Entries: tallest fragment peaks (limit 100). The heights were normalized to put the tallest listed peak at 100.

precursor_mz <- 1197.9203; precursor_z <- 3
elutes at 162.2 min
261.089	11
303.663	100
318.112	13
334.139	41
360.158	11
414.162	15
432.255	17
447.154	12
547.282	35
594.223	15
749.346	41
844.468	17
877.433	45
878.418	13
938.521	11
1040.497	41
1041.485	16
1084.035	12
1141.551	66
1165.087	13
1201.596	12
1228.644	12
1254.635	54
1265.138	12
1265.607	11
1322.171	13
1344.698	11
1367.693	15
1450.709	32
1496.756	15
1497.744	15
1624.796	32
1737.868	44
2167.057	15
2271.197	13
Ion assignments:
* 432.26 = y4
* 547.28 = y5
* 749.35 = y7
* 877.43 = y8
* 1040.50 = y9
* 1141.55 = y10
* 1254.64 = y11
* 1367.69 = y12
* 1496.76 = y13
* 1624.80 = y14
* 1737.87 = y15
* 1165.09 = y21²⁺
* 1265.14 = y23²⁺
* 334.14 = b3
* 594.22 = b5
* 261.09 = internal EM
* 318.11 = internal GEM
* 360.16 = internal MEV
* 447.15 = internal GEME
Hits:
1. FGEMEVWALEAYGASNVLQEILTYKSDDVTGR, 0.90
Molecular formula: C160H243N39O53S
Calculated monoisotopic mass: 3590.7239 Da
Mass error: +4.2 ppm
Intensity explained: 63%
Bonds covered: 15 of 31
Species: Streptococcus mutans
Precursor neutral mass: 3590.739 Da
Order not shown by the fragments: F1-E3, M4-E5, V6-L9, E10-A11, Y12-V17, S26-D27, V29-R32

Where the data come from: Material from Streptococcus mutans serotype C was analysed. The sample: material: cytoplasmic membrane; medium: Terleckyj defined medium; genotype: wild type. Proteins were proteolysed with trypsin. Measurements were performed with Q Exactive HF as the instrument.